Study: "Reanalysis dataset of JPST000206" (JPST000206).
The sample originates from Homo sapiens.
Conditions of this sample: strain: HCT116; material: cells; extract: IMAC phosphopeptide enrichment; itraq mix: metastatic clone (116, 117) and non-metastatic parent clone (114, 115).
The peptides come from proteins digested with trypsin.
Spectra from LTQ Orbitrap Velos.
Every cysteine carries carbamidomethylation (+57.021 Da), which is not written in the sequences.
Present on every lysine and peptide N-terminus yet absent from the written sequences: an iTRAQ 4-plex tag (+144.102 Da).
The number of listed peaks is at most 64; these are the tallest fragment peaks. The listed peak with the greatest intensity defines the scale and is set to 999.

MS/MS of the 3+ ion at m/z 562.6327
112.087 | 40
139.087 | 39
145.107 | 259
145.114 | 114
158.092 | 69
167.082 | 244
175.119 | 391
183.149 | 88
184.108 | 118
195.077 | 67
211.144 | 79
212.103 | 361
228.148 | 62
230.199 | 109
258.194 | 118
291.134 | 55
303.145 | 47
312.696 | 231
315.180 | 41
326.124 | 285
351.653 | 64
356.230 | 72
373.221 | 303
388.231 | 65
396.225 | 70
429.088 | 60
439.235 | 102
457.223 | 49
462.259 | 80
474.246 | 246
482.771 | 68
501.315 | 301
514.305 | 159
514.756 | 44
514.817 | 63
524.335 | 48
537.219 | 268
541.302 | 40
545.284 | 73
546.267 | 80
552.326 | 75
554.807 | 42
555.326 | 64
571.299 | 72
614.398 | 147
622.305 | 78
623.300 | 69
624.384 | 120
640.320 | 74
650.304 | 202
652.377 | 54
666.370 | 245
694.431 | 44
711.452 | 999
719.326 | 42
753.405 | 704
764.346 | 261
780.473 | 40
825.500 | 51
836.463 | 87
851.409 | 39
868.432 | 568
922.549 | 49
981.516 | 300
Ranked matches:
* T(+79.97)PNLNPNPLINVR [near certain]
Mods: phosphorylation on T1
Share of listed intensity explained: 42%
Cleavages seen: 10 of 12
Protein match: Membralin (TMEM259, Q4ZIN3)
Location: 29-41
Protein's organism: Homo sapiens
Observed mass: 1684.876 Da
Residues whose order the peaks leave open: P2-N3, N11-V12
Marked peaks:
m/z 711.452: y6
m/z 175.119: y1
m/z 501.315: y4
m/z 326.124: b1
m/z 537.219: b3
m/z 764.346: b5
m/z 145.107: intact tag
m/z 666.370: b5-98
m/z 650.304: b4
m/z 614.398: y5
m/z 439.235: internal-PNLN
m/z 622.305: a4
m/z 552.326: b4-98
m/z 356.230: y6(2+)
m/z 158.092: y1-17
m/z 388.231: y3
m/z 825.500: y7
m/z 922.549: y8
m/z 694.431: y6-17
m/z 112.087: Imm-R-17